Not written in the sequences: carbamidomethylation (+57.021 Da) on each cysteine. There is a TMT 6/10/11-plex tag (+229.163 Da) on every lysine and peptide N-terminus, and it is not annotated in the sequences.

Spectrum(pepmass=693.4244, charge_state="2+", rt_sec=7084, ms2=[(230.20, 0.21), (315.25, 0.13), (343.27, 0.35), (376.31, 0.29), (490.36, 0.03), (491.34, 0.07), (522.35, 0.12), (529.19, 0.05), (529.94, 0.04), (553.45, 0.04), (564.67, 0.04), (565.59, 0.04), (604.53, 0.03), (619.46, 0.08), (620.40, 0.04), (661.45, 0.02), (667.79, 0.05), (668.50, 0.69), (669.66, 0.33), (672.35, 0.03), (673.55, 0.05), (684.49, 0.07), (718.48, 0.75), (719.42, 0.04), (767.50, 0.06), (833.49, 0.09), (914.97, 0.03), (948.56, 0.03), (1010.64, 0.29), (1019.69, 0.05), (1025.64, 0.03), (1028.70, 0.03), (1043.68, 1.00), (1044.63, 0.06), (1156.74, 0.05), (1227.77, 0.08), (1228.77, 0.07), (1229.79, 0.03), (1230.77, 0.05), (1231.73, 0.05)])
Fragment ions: 376.31 = y1, 491.34 = y2, 604.53 = y3, 661.45 = y4, 718.48 = y5, 833.49 = y6, 1043.68 = y8, 522.35 = y8++, 343.27 = b1, 553.45 = b3, 668.50 = b4, 1010.64 = b8, 1025.64 = y8-H2O, 315.25 = a1, 684.49 = prec-H2O++, 669.66 = b4 iso1, 719.42 = y5 iso1, 1044.63 = y8 iso1
Peptide call: LPLDGGLDK
Confidence: near certain, 99%
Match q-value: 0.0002 | Protein match: Protein mono-ADP-ribosyltransferase PARP14 (PARP14, Q460N5) | Residues: 128-136 | Precursor neutral mass: 1384.834 Da | Order not fixed by the main ion series: P2-L3

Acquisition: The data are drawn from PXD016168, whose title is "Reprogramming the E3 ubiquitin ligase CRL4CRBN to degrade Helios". The sample is from Homo sapiens. Recorded for this sample: run type: fraction series; strain: Jurkat; material: cells; health: T-cell acute lymphoblastic leukemia cell line; time: 4 hours; tmt channels: vehicle (DMSO) x3, ALV1 1 µM, ALV2 1 µM; fraction: 15. Enzyme used for proteolysis: trypsin. The instrument was Orbitrap Fusion Lumos, and the fragmentation method was CID. The fragment scans are low resolution (about ±0.5 m/z).